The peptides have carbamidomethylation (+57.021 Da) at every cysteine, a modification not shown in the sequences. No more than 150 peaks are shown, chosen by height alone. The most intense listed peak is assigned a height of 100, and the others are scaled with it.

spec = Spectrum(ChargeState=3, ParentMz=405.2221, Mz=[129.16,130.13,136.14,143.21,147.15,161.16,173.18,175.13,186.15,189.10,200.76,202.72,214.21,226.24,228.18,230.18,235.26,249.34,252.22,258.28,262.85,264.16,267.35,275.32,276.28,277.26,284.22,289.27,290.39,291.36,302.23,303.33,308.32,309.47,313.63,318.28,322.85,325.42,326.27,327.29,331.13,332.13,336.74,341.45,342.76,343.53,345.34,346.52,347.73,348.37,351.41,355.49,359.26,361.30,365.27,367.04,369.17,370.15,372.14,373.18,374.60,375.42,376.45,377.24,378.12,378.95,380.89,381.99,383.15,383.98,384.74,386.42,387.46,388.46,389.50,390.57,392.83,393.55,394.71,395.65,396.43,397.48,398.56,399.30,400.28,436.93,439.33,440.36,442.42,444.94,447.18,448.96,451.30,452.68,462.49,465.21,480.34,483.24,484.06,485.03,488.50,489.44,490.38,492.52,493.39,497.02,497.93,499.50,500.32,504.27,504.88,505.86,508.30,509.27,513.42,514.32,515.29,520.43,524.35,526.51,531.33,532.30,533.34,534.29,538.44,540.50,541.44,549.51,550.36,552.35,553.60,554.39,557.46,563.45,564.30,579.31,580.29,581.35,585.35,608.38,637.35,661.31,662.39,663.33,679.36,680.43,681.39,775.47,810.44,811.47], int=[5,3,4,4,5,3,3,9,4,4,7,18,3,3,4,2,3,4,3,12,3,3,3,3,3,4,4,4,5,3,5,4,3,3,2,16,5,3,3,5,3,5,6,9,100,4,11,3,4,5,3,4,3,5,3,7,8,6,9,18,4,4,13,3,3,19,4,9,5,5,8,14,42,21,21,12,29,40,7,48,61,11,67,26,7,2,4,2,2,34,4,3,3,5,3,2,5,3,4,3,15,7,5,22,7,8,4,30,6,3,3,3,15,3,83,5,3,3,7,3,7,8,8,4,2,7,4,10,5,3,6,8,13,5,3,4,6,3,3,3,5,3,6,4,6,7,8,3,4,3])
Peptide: STHLLEETKR [firm]
Mods: none
Formula: C51H88N16O18
Calculated monoisotopic mass: 1212.6463 Da
Explained intensity: 24%
Bonds covered: 8 of 9
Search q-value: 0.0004
Precursor neutral mass: 1212.644 Da
Stretches of unproven order: T8-K9
Identified fragments:
175.13  y1
189.10  b2
202.72  y3^2+
341.45  b6^2+
342.76  y8^3+
376.45  y9^3+
399.30  p-H2O^3+
439.33  b4
444.94  y7^2+
513.42  y8^2+
552.35  b5
662.39  y5
681.39  b6
775.47  y6
810.44  b7

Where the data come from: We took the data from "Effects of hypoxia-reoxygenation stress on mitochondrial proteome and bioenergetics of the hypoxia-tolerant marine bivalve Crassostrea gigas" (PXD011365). Sampled organism(s): Magallana gigas. Experimental condition: material: gill mitochondria; extract: phosphoprotein-enriched mitochondrial proteins. The digestion used trypsin. The fragment scans are low resolution (about ±0.5 m/z).